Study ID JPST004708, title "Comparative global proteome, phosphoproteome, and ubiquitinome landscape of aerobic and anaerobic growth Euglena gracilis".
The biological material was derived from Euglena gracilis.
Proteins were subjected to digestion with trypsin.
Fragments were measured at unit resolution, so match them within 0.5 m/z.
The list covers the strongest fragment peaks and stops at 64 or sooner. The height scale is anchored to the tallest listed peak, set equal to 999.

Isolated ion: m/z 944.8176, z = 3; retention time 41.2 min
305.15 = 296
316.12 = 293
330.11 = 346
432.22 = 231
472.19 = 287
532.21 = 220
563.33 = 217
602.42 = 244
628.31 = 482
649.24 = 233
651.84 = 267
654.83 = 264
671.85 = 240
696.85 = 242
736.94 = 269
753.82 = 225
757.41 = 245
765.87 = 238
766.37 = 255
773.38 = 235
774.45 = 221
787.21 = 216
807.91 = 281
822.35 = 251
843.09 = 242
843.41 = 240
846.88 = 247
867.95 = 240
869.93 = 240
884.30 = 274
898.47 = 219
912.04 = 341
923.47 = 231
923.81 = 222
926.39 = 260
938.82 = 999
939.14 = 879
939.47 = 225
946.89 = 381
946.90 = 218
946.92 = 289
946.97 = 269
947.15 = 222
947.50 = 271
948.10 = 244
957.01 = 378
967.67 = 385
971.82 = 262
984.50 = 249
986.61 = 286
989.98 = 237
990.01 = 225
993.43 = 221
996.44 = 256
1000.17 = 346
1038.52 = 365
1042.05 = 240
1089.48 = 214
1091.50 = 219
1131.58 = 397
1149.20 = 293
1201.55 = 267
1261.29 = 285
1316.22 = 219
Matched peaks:
  305.15 y3
  628.31 y6
  984.50 y9
  753.82 y14 2+
  967.67 y18 2+
  1131.58 y21 2+
  330.11 b3
  898.47 b8
  766.37 b14 2+
  993.43 b9-H2O
  757.41 b14-H2O 2+
  938.82 prec-H2O 3+
Likeliest peptide: EAEIKNGRLAMNGM[Oxidation]FGLEVQSHVTGK (40%); EAEIKNGRLAM[Oxidation]NGMFGLEVQSHVTGK (35%); EAEIKNGRLAM[Oxidation]IGMFGLEVQSHVTGK at M+1 (10%)
Precursor neutral mass: 2831.431 Da